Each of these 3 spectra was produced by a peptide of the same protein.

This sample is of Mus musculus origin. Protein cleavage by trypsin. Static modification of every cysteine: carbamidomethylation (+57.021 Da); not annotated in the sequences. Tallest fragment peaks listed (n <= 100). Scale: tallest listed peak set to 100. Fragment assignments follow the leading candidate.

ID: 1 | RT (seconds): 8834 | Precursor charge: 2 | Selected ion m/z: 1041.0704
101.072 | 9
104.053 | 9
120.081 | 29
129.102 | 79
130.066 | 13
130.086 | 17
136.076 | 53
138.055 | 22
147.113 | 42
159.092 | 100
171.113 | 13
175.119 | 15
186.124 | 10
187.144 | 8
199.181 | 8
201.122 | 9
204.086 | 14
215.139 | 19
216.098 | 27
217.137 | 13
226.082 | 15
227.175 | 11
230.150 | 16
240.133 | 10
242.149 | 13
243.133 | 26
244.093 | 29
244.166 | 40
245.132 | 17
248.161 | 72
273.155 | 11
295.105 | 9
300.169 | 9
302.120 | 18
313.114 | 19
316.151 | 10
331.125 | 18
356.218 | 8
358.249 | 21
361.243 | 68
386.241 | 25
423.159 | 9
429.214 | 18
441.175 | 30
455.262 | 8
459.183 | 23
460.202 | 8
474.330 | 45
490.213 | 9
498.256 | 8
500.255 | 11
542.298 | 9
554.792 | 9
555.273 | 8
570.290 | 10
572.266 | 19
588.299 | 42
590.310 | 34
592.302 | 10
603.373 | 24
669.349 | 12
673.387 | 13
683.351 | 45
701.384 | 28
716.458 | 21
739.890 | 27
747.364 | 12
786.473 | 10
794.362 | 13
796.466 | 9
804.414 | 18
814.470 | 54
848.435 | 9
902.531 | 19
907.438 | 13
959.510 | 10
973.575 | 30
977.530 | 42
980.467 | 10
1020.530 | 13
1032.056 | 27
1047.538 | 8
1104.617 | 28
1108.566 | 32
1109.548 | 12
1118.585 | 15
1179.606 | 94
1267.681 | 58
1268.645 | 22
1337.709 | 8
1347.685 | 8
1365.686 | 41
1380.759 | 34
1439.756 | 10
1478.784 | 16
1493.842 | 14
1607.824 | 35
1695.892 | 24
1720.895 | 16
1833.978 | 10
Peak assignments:
| m/z | ion |
|---|---|
| 159.092 | Imm-W |
| 1179.606 | b11 |
| 129.102 | y1-18 |
| 248.161 | y2 |
| 361.243 | y3 |
| 1267.681 | y10 |
| 814.470 | b8 |
| 136.076 | Imm-Y |
| 683.351 | b12^2 |
| 474.330 | y4 |
| 147.113 | y1 |
| 588.299 | b6 |
| 977.530 | b9 |
| 1365.686 | b12 |
| 1607.824 | b14 |
| 590.310 | b11^2 |
| 1380.759 | y11 |
| 1108.566 | b10 |
| 973.575 | y8 |
| 1104.617 | y9 |
| 701.384 | b7 |
| 739.890 | b13^2 |
| 1032.056 | prec-18^2 |
| 243.133 | internal LE |
| 386.241 | b4 |
| 603.373 | y5 |
| 1695.892 | y14 |
| 716.458 | y6 |
| 215.139 | internal LT |
| 902.531 | y7 |
| 429.214 | internal WLE |
| 804.414 | b14^2 |
| 130.086 | y1-17 |
| 1720.895 | b15 |
| 230.150 | y2-18 |
| 1478.784 | b13 |
| 1493.842 | y12 |
| 673.387 | a7 |
| 500.255 | internal AWLE |
| 227.175 | internal LL |
| 273.155 | b3 |
| 570.290 | b6-18 |
| 186.124 | b2 |
| 786.473 | a8 |
| 316.151 | internal ISD |
| 959.510 | b9-18 |
| 1833.978 | b16 |
| 201.122 | internal SI |
| 104.053 | Imm-M |
| 542.298 | internal WLEI |
| 796.466 | b8-18 |
| 300.169 | internal WL |
| 554.792 | b10^2 |
| 455.262 | b5-18 |
| 187.144 | internal LT-28 |
| 356.218 | internal LEI |
| 199.181 | internal LL-28 |
| 1347.685 | b12-18 |
Leading candidate: KGSISDLLYMAWLEILTK (very high, 99%)

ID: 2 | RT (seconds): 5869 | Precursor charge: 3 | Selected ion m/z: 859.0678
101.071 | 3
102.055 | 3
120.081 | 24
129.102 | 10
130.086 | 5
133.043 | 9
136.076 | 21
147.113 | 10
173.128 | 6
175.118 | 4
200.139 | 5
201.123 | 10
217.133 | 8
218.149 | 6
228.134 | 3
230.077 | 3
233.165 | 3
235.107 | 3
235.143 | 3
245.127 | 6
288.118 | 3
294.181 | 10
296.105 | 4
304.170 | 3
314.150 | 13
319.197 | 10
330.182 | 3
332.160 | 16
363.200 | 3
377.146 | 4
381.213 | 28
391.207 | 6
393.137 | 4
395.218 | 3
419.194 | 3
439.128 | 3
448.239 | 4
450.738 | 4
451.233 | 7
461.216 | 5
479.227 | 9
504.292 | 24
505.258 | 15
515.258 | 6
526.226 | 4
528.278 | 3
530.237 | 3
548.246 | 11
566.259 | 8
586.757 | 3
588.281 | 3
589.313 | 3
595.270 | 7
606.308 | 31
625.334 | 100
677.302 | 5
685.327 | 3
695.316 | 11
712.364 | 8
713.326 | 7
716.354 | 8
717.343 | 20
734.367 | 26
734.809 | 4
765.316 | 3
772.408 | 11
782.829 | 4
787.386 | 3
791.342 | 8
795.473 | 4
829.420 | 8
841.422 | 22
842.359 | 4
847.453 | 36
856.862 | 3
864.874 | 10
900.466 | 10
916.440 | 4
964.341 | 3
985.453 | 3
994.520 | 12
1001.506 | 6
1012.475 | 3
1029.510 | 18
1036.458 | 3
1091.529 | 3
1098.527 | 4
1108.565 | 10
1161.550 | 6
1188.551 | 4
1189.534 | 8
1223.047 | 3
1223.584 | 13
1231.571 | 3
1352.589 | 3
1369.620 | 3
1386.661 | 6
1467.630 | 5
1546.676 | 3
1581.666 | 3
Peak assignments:
| m/z | ion |
|---|---|
| 847.453 | y8 |
| 606.308 | y6 |
| 734.367 | y7 |
| 120.081 | Imm-F |
| 504.292 | b4 |
| 136.076 | Imm-Y |
| 717.343 | y7-17 |
| 1029.510 | b9 |
| 505.258 | y5 |
| 1223.584 | y11 |
| 994.520 | y9 |
| 772.408 | b7 |
| 900.466 | b8 |
| 864.874 | b14^2 |
| 147.113 | y1 |
| 319.197 | y3 |
| 1108.565 | y10 |
| 201.123 | b2 |
| 129.102 | y1-18 |
| 133.043 | Imm-C(cam) |
| 1189.534 | b10 |
| 716.354 | y7-18 |
| 791.342 | b13^2 |
| 595.270 | b10^2 |
| 173.128 | a2 |
| 515.258 | b9^2 |
| 1161.550 | a10 |
| 218.149 | y2 |
| 391.207 | internal SFR |
| 1386.661 | y12 |
| 1467.630 | b12 |
| 200.139 | y2-18 |
| 130.086 | y1-17 |
| 448.239 | y4 |
| 450.738 | b8^2 |
| 393.137 | internal YDN |
| 526.226 | internal PGNQE |
| 782.829 | b13-17^2 |
| 377.146 | internal DNF |
| 1352.589 | b11 |
| 102.055 | Imm-E |
| 685.327 | y12-17^2 |
| 1581.666 | b13 |
| 330.182 | b3-18 |
| 230.077 | internal DN |
| 288.118 | internal TGE |
| 1223.047 | y21-17^2 |
| 101.071 | Imm-Q |
| 1546.676 | y13 |
| 1231.571 | y21^2 |
| 1369.620 | y12-17 |
| 586.757 | b10-17^2 |
| 985.453 | b16^2 |
| 1091.529 | y10-17 |
| 1012.475 | b9-17 |
| 235.107 | internal SF |
| 439.128 | internal CYD |
| 1036.458 | y18^2 |
Leading candidate: ISFRPGNQECYDNFLQTGETAK (very high, 99%)

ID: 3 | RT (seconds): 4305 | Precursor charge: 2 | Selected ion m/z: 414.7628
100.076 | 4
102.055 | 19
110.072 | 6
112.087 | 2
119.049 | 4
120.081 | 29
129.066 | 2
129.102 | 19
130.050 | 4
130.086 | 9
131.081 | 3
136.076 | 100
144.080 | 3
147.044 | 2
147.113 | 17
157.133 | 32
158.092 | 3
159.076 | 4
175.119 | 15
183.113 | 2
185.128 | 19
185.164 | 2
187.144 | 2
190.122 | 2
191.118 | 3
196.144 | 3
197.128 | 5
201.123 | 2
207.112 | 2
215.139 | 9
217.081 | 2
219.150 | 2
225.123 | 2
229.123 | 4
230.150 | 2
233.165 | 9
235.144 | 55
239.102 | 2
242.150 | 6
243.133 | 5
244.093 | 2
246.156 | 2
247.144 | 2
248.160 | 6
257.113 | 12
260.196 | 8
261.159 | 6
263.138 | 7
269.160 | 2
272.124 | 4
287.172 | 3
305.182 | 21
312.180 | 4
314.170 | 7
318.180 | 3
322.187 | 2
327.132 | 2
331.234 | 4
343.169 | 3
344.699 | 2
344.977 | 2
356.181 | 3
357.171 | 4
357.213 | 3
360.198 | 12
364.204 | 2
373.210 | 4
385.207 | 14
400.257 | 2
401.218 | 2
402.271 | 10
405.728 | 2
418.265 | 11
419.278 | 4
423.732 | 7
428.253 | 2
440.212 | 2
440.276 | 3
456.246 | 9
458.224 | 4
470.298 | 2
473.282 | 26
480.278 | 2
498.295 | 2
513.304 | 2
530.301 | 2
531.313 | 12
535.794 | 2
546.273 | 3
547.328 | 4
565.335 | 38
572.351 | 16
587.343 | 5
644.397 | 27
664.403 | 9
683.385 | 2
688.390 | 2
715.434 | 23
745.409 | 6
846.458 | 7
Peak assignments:
| m/z | ion |
|---|---|
| 157.133 | a2 |
| 644.397 | y6 |
| 715.434 | y7 |
| 129.102 | y1-18 |
| 102.055 | Imm-E |
| 185.128 | b2 |
| 147.113 | y1 |
| 385.207 | internal ALEA |
| 531.313 | y5 |
| 402.271 | y4 |
| 664.403 | b7-18 |
| 130.086 | y1-17 |
| 260.196 | y2 |
| 314.170 | internal ALE |
| 331.234 | y3 |
| 272.124 | internal EAA |
| 513.304 | y5-18 |
| 470.298 | a5 |
| 498.295 | b5 |
| 480.278 | b5-18 |
Leading candidate: LALEAAIK (very high, 99%)
Probably co-isolated: IQDTIEITGTFKHR [z=4] - y1 175.119, b2 242.150, y2 312.180, y3 440.276, b4 458.224, y4 587.343, y5 688.390, y6 745.409, y7 846.458

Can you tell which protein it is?
Solute carrier family 12 member 1 (Slc12a1, P55014).

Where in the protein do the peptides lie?
ISFRPGNQECYDNFLQTGETAK (56-77), LALEAAIK (835-842), KGSISDLLYMAWLEILTK (1058-1075).

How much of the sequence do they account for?
Residue count: 48 covered of 1095 total (4%).